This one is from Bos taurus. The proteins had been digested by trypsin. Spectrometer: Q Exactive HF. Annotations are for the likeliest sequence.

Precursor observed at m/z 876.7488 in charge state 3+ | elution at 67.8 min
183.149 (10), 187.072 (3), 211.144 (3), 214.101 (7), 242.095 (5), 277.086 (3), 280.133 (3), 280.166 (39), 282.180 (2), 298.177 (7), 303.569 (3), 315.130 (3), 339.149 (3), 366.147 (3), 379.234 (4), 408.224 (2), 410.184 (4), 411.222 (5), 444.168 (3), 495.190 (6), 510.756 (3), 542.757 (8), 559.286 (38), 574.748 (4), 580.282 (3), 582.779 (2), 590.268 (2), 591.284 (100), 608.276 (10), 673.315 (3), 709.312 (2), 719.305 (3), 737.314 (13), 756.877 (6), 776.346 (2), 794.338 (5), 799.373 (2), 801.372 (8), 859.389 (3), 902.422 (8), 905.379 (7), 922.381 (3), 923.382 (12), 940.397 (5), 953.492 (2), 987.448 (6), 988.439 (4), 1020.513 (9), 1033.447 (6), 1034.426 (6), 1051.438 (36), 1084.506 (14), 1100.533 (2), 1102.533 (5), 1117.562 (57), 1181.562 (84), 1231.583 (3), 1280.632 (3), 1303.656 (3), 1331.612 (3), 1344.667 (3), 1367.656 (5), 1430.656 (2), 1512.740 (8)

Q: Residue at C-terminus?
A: Arginine, R.

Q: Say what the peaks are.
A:
m/z 799.373: y6
m/z 987.448: y8 +ST
m/z 1084.506: y9 +P
m/z 542.757: y9++
m/z 1181.562: y10 +P
m/z 591.284: y10++
m/z 1280.632: y11 +V
m/z 1367.656: y12 +S
m/z 366.147: b3 +FAM[Oxidation]
m/z 495.190: b4 +E
m/z 608.276: b5 +L
m/z 737.314: b6 +E
m/z 794.338: b7 +G
m/z 923.382: b8 +E
m/z 1051.438: b9 +Q
m/z 1020.513: y9-CH4SO
m/z 510.756: y9-CH4SO++
m/z 1117.562: y10-CH4SO
m/z 559.286: y10-CH4SO++
m/z 582.779: y10-NH3++
m/z 1303.656: y12-CH4SO
m/z 590.268: b5-H2O
m/z 673.315: b6-CH4SO
m/z 719.305: b6-H2O
m/z 905.379: b8-H2O
m/z 1034.426: b9-NH3
m/z 1430.656: b13-NH3
m/z 580.282: a5
m/z 183.149: int PL-CO
m/z 187.072: int EG
m/z 211.144: int PL
m/z 277.086: int M[Oxidation]E
m/z 280.166: int PLS-H2O
m/z 298.177: int PLS
m/z 315.130: int GEQ
m/z 444.168: int EGEQ

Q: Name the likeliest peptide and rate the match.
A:
1) FAM[Oxidation]ELEGEQPLSVPPSTNSM[Oxidation]LYR (99%)

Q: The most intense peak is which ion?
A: The ion at m/z 591.284 is y10++, corresponding to the last 10 residues (PPSTNSMLYR), charge 2+.

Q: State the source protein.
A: Delta-1-pyrroline-5-carboxylate dehydrogenase, mitochondrial (ALDH4A1, A7YWE4), residues 176 to 198.

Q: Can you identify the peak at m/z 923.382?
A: The identity of the m/z 923.382 peak is b8: the first 8 residues (FAMELEGE), charge 1+.

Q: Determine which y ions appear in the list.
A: y6, y8, y9, y10, y11 and y12.